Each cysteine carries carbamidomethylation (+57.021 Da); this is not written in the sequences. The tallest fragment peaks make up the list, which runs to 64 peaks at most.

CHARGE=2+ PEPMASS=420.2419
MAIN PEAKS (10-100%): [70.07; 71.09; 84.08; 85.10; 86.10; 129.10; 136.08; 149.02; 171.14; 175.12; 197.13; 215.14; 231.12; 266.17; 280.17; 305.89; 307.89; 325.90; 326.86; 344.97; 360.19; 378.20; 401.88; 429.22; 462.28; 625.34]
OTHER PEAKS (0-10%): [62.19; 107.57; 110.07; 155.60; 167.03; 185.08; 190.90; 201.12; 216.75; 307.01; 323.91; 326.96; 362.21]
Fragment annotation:
215.14 → y2 +PV
378.20 → y3 +Y
266.17 → b2 +KH
462.28 → b4 +PV
625.34 → b5 +Y
197.13 → y2-18
360.19 → y3-18
70.07 → imm P
84.08 → imm K-17
110.07 → imm H
136.08 → imm Y
Candidate: KHPVYPV, 0.95
Modifications: none; Chemical formula: C41H62N10O9; Theoretical neutral mass: 838.4701 Da; Explained intensity: 35%; Bonds covered: 3 of 6; Species: Bacillus atrophaeus; Neutral mass: 838.469 Da; Order taken from the database: K1-H2, P3-V4, P6-V7

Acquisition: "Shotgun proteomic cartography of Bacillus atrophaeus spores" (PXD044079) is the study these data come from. The biological material was derived from Bacillus atrophaeus ATCC 9372. Sample conditions: strain: ATCC 9372; material: spores; extract: SDS-PAGE single band, trypsin digest. The protease here was trypsin. What were the spectra measured on? Q Exactive HF.